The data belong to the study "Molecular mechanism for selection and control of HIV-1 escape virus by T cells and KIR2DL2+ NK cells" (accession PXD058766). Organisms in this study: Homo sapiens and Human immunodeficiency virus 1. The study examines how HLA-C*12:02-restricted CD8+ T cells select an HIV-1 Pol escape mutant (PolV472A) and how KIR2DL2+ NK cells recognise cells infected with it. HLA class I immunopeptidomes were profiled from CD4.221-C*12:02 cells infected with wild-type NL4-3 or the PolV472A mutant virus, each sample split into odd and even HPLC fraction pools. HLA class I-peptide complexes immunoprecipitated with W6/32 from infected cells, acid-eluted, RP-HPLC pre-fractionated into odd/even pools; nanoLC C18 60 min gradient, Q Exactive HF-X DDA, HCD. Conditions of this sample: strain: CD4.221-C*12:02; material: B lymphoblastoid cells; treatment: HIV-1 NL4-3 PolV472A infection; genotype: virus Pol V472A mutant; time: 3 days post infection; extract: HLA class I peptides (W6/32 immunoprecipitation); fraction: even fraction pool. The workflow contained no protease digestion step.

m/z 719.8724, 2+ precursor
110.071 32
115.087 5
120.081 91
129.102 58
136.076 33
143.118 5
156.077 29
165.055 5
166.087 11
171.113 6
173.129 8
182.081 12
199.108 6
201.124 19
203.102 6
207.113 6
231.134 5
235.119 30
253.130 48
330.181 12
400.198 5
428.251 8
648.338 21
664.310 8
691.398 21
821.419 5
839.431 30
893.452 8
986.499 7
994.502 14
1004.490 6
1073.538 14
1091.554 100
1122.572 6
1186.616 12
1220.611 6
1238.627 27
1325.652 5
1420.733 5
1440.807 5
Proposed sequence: LSFPTTKTYFPH
Assignment confidence: confident, 99%
PTMs: none; Chemical formula: C70H99N15O18; Theoretical neutral mass: 1437.7293 Da; Mass error: +0.7 ppm; Matched intensity: 71%; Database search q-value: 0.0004
Fragment assignments: 1091.554 [y(9)], 120.081 [immonium F], 253.130 [y(2)], 136.076 [immonium Y], 110.071 [immonium H], 235.119 [y(2)-H2O], 156.077 [y(1)], 1238.627 [y(10)], 201.124 [b(2)], 994.502 [y(8)], 1073.538 [y(9)-H2O], 330.181 [b(3)-H2O], 1186.616 [b(10)], 173.129 [a(2)], 893.452 [y(7)], 428.251 [internal PTTK], 664.310 [y(5)], 199.108 [internal PT], 171.113 [internal PT-CO], 203.102 [internal TT], 1220.611 [y(10)-H2O], 400.198 [y(3)], 1325.652 [y(11)]